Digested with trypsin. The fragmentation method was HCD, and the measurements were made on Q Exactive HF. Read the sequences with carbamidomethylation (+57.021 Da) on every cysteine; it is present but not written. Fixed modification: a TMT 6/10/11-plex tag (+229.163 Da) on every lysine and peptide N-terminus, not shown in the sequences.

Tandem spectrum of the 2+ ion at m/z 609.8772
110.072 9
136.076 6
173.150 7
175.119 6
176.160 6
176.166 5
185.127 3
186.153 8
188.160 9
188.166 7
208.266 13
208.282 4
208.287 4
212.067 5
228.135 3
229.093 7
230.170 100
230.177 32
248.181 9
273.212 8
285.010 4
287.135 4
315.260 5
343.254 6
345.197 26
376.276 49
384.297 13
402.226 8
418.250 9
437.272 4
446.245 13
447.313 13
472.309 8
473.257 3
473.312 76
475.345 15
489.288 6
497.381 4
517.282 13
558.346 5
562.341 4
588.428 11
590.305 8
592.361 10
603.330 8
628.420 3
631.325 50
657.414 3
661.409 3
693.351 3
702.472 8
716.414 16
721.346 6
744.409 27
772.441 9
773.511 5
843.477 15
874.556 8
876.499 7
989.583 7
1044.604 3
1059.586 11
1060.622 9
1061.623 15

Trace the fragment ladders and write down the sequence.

The 2+ precursor ion, m/z 609.8772, has neutral mass 1217.740 Da.

For the y series, read from the C-terminus and start from water plus a proton (19.018):
y1 376.276: +357.258 = K(+229.16)
y2 475.345: +99.069 = V
y3 588.428: +113.083 = L/I
y4 702.472: +114.044 = N
y5 773.511: +71.039 = A
y6 874.556: +101.045 = T
Spacing between the final y ion and MH+: 344.19 = D with the terminal +229.16

The b series is read from the N-terminus and starts from a proton (1.007):
b1 345.197: +344.190 = D with the terminal +229.16
b2 446.245: +101.048 = T
b3 517.282: +71.037 = A
b4 631.325: +114.043 = N
b5 744.409: +113.084 = L/I
b6 843.477: +99.068 = V
Mass difference, last b ion to MH+ minus H2O: 357.26 = K(+229.16)

Peptide: DTANLVK | calculated mass: 1217.739 Da. The steps do not tell L from I, so the letters chosen there are not shown by the ladders.

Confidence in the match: almost certain
Peak assignments: 376.276 = y1, 475.345 = y2, 588.428 = y3, 702.472 = y4, 773.511 = y5, 874.556 = y6, 345.197 = b1, 446.245 = b2, 517.282 = b3, 631.325 = b4, 744.409 = b5, 843.477 = b6, 418.250 = a2, 489.288 = a3, 603.330 = a4, 716.414 = a5, 287.135 = internal-TAN, 230.170 = intact tag